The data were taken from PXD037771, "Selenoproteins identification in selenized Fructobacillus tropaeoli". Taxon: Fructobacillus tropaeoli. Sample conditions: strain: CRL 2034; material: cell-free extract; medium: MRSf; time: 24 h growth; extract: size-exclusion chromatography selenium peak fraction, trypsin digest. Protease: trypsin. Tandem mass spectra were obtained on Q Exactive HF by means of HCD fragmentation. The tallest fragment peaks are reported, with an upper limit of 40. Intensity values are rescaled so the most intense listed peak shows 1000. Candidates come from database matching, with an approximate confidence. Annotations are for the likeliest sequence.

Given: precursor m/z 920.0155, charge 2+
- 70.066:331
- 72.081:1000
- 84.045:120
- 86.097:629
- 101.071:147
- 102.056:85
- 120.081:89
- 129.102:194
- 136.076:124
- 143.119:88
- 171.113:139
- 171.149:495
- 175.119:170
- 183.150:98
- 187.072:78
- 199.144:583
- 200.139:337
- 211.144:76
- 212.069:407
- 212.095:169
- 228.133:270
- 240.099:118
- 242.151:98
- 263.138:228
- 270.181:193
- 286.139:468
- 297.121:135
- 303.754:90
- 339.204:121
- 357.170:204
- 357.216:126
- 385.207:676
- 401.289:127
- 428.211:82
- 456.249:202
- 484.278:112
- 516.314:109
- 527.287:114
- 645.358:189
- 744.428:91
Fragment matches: 175.119 = y1 +R; 401.289 = y3 +LL; 516.314 = y4 +D; 645.358 = y5 +E; 744.428 = y6 +V; 199.144 = b2 +VV; 270.181 = b3 +A; 385.207 = b4 +D; 484.278 = b5 +V; 171.149 = a2; 357.216 = a4; 143.119 = internal VA-CO; 171.113 = internal VA; 187.072 = internal AD; 242.151 = internal VAA; 286.139 = internal VAD; 428.211 = internal AQEV; 72.081 = imm. V; 84.045 = imm. E-H2O; 86.097 = imm. L/I; 101.071 = imm. Q; 102.056 = imm. E
Peptide matches:
* VVADVAAQEVLVEDLLR, probability 0.99
Formula: C81H139N21O27 | Precursor error: +0.8 ppm | Share of listed intensity explained: 64% | Bond coverage: 9 of 16 | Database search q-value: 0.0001 | Species: Fructobacillus tropaeoli